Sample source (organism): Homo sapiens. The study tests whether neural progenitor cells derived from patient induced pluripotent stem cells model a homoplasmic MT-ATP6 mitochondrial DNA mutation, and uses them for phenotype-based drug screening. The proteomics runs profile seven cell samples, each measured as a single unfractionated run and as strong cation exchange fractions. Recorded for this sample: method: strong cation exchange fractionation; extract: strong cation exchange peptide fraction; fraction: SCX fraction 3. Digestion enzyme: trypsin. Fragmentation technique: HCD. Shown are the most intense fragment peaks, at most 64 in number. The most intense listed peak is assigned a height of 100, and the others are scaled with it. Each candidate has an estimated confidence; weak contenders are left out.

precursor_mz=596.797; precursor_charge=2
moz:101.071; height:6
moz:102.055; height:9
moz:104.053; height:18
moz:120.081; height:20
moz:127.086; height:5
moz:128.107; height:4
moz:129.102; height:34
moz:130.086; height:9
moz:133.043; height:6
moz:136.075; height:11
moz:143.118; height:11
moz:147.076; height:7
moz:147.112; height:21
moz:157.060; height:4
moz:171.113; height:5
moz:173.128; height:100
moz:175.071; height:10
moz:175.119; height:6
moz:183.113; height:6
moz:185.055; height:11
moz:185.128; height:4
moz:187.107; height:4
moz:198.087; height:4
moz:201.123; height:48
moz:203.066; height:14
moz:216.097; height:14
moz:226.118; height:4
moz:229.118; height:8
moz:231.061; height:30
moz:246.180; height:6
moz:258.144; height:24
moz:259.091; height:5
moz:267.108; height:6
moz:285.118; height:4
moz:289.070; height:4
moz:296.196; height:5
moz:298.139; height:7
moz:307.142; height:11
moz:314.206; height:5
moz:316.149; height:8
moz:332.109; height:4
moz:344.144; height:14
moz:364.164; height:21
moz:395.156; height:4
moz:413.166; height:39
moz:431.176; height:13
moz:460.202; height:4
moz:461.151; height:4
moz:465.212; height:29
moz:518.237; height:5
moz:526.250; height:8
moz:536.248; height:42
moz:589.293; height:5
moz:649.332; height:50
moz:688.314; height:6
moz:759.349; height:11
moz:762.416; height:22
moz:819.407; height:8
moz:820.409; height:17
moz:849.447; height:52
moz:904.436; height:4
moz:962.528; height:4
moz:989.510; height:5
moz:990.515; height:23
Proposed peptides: {"DDISILATGC(cam)K": "99%"}
Modified residues: carbamidomethylation on C10 | Molecular formula: C49H85N13O19S | Share of listed intensity explained: 67% | Protein's organism: Homo sapiens | Neutral mass: 1191.579 Da | Residues the ladder does not order: none
Marked peaks:
y1+ 147.112
y2+ 307.142
y3+ 364.164
y4+ 465.212
y5+ 536.248
y6+ 649.332
y7+ 762.416
y8+ 849.447
y9+ 962.528
b2+ 231.061
b3+ 344.144
b4+ 431.176
y1-H2O+ 129.102
y1-NH3+ 130.086
y5-H2O+ 518.237
b4-H2O+ 413.166
b5-H2O+ 526.250
a2+ 203.066
a3+ 316.149
internal IS-CO 173.128
internal IS-H2O 183.113
internal LA 185.128
internal IS 201.123
internal DI 229.118
internal ISI-H2O 296.196
internal ISI 314.206
imm. C(cam) 133.043